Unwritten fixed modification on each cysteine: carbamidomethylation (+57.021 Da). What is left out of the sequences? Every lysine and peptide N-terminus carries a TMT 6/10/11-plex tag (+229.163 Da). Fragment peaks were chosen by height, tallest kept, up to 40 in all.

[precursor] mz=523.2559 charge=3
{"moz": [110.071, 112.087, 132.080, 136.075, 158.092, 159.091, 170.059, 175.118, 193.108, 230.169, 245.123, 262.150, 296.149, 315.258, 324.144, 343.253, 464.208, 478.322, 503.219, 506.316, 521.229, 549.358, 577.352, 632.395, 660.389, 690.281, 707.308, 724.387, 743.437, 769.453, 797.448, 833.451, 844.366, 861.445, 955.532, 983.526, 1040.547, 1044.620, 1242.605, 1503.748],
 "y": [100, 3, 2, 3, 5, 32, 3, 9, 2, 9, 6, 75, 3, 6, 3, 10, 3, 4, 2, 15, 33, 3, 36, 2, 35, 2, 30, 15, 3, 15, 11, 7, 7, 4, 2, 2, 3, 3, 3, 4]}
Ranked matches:
1. IYAM[+15.9949]HWGSDSR (confidence 99%)
Modifications: oxidation on M4 | Elemental formula: C66[13C]4H103N18[15N]O20S | Share of listed intensity explained: 93% | Bond coverage: 9 of 10 | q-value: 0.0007 | Order not shown by the fragments: S8-D9
Peak identities: 110.071 = immonium H | 112.087 = immonium R-NH3 | 136.075 = immonium Y | 158.092 = y1-NH3 | 159.091 = immonium W | 175.118 = y1 | 230.169 = cleaved tag | 245.123 = y2-NH3 | 262.150 = y2 | 296.149 = int. HW-CO | 315.258 = a1 | 324.144 = int. HW | 343.253 = b1 | 464.208 = y4 | 478.322 = a2 | 503.219 = y5-H2O | 506.316 = b2 | 521.229 = y5 | 549.358 = a3 | 577.352 = b3 | 660.389 = b4-CH4SO | 690.281 = y6-NH3 | 707.308 = y6 | 724.387 = b4 | 797.448 = b5-CH4SO | 833.451 = a5 | 844.366 = y7 | 861.445 = b5 | 983.526 = b6-CH4SO | 1040.547 = b7-CH4SO | 1242.605 = b9-CH4SO

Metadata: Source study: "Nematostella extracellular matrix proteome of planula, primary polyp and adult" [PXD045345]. The sample originates from Nematostella vectensis. The sample: material: decellularized mesoglea (extracellular matrix). Digestion enzyme: trypsin. The mass spectrometer used for acquisition was Q Exactive.